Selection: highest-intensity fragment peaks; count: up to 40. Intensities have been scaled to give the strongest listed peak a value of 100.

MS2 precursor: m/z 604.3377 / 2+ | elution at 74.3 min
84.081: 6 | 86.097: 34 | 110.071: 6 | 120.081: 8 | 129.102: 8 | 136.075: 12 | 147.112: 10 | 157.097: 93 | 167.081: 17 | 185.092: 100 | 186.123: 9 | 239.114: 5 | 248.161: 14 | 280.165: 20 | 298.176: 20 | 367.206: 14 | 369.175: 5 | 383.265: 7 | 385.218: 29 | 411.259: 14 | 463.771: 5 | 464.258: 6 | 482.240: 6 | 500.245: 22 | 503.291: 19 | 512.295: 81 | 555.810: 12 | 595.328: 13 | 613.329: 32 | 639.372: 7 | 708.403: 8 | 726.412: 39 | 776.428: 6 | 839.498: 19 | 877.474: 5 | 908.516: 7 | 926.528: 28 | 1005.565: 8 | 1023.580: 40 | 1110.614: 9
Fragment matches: b2 (185.092), a2 (157.097), y9^2 (512.295), y9 (1023.580), y6 (726.412), imm. L/I (86.097), y5 (613.329), y3 (385.218), y8 (926.528), y4 (500.245), PSL internal (298.176), PSL-H2O internal (280.165), y7 (839.498), y9-H2O^2 (503.291), b2-H2O (167.081), y2 (248.161), y3-H2O (367.206), PSLL internal (411.259), p-H2O^2 (595.328), y10^2 (555.810), y1 (147.112), y10 (1110.614), y6-H2O (708.403), y1-H2O (129.102), y9-H2O (1005.565), y8-H2O (908.516), PSLLID internal (639.372), imm. K-NH3 (84.081), imm. H (110.071), HT internal (239.114), y8^2 (463.771), b4 (369.175)
Peptide call: PSPSLLIDHTK (very high)
Modified residues: none
Share of listed intensity explained: 93%
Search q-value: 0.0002
Taxon: Bos taurus
Termini: one end was not made by the enzyme
Order not shown by the fragments: none

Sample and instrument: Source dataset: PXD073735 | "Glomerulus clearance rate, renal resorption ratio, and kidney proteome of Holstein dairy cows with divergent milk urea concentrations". The specimen is from Bos taurus. The sample: strain: German Holstein; material: kidney cortex and medulla; medium: total mixed ration, 15% crude protein. Protein digestion was performed with trypsin. MS used: Q Exactive HF.